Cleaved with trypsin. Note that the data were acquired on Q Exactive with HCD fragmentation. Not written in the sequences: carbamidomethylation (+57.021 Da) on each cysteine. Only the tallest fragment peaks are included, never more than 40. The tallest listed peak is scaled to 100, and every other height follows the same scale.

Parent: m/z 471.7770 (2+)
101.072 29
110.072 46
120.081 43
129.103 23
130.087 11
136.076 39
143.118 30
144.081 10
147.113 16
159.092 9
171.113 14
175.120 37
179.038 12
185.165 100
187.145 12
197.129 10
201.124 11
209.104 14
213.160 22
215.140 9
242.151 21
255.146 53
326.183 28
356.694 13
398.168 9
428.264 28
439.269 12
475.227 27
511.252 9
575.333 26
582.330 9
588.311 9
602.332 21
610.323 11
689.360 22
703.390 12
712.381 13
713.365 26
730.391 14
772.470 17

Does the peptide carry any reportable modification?
None.

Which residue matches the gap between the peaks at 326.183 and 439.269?
A residue mass of 113.084, that of leucine or isoleucine (L/I), matches the observed gap of 113.086.

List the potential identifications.
1. VIQYLAHV (prob. 99%)

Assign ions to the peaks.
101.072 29 Q immonium
110.072 46 H immonium
120.081 43 none
129.103 23 none
130.087 11 none
136.076 39 Y immonium
143.118 30 none
144.081 10 none
147.113 16 none
159.092 9 none
171.113 14 none
175.120 37 none
179.038 12 none
185.165 100 a2
187.145 12 none
197.129 10 none
201.124 11 none
209.104 14 internal-AH
213.160 22 b2
215.140 9 none
242.151 21 internal-IQ
255.146 53 y2
326.183 28 y3
356.694 13 none
398.168 9 none
428.264 28 none
439.269 12 y4
475.227 27 none
511.252 9 none
575.333 26 none
582.330 9 none
588.311 9 none
602.332 21 y5
610.323 11 none
689.360 22 none
703.390 12 none
712.381 13 none
713.365 26 y6-NH3
730.391 14 y6
772.470 17 none

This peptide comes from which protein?
Myosin-10 (MYH10, P35580), residues 191 to 198; number of other genes with the same peptide: 1.

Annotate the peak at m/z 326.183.
Ion: y3. m/z: 326.183. Corresponds to the last 3 residues (AHV), charge 1+.

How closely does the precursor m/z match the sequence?
Calculation gives m/z 471.7740, hence an error of +6.4 ppm.